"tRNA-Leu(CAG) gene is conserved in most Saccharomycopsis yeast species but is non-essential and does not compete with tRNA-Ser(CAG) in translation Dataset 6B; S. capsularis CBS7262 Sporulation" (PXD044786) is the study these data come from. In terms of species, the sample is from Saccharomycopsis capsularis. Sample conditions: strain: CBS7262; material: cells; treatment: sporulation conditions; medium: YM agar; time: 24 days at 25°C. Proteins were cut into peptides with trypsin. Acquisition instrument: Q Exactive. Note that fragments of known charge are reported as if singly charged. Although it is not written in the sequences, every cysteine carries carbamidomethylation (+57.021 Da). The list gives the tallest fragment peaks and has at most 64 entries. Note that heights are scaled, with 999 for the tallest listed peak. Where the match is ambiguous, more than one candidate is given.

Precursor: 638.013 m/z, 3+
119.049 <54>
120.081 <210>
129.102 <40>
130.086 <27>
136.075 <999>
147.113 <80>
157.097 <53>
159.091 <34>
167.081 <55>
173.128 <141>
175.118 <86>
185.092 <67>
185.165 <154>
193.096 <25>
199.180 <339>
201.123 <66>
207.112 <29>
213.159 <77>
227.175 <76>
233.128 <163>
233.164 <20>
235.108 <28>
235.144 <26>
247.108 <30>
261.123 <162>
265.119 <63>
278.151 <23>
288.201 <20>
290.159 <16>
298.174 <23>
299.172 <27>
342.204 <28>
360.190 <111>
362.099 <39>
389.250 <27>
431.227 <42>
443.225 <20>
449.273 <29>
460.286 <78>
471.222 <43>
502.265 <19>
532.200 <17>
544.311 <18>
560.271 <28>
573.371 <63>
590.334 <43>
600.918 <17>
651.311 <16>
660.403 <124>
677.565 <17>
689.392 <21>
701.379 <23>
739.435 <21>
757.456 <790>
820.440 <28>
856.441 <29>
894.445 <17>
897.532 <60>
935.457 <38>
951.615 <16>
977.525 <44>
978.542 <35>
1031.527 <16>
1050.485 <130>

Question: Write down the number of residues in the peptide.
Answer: Peptide length = 17 residues.

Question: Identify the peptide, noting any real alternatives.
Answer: LVEPYVAYGYPSLATIR (prob. 0.99)

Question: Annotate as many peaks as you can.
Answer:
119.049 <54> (unassigned)
120.081 <210> (unassigned)
129.102 <40> (unassigned)
130.086 <27> (unassigned)
136.075 <999> (Y immonium)
147.113 <80> (unassigned)
157.097 <53> (internal-PS-CO)
159.091 <34> (unassigned)
167.081 <55> (internal-PS-H2O)
173.128 <141> (internal-SL-CO)
175.118 <86> (y1)
185.092 <67> (internal-PS)
185.165 <154> (a2)
193.096 <25> (unassigned)
199.180 <339> (unassigned)
201.123 <66> (internal-SL)
207.112 <29> (internal-AY-CO)
213.159 <77> (b2)
227.175 <76> (unassigned)
233.128 <163> (internal-PY-CO)
233.164 <20> (unassigned)
235.108 <28> (internal-AY)
235.144 <26> (unassigned)
247.108 <30> (unassigned)
261.123 <162> (internal-PY)
265.119 <63> (unassigned)
278.151 <23> (unassigned)
288.201 <20> (y2)
290.159 <16> (unassigned)
298.174 <23> (internal-PSL)
299.172 <27> (unassigned)
342.204 <28> (b3)
360.190 <111> (internal-PYV)
362.099 <39> (unassigned)
389.250 <27> (y3)
431.227 <42> (internal-PYVA)
443.225 <20> (unassigned)
449.273 <29> (unassigned)
460.286 <78> (y4)
471.222 <43> (unassigned)
502.265 <19> (unassigned)
532.200 <17> (unassigned)
544.311 <18> (unassigned)
560.271 <28> (unassigned)
573.371 <63> (y5)
590.334 <43> (unassigned)
600.918 <17> (unassigned)
651.311 <16> (internal-PYVAYG)
660.403 <124> (y6)
677.565 <17> (unassigned)
689.392 <21> (unassigned)
701.379 <23> (b6)
739.435 <21> (y7-H2O)
757.456 <790> (y7)
820.440 <28> (unassigned)
856.441 <29> (unassigned)
894.445 <17> (unassigned)
897.532 <60> (unassigned)
935.457 <38> (unassigned)
951.615 <16> (unassigned)
977.525 <44> (unassigned)
978.542 <35> (unassigned)
1031.527 <16> (unassigned)
1050.485 <130> (unassigned)

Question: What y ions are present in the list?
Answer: y1, y2, y3, y4, y5, y6 and y7.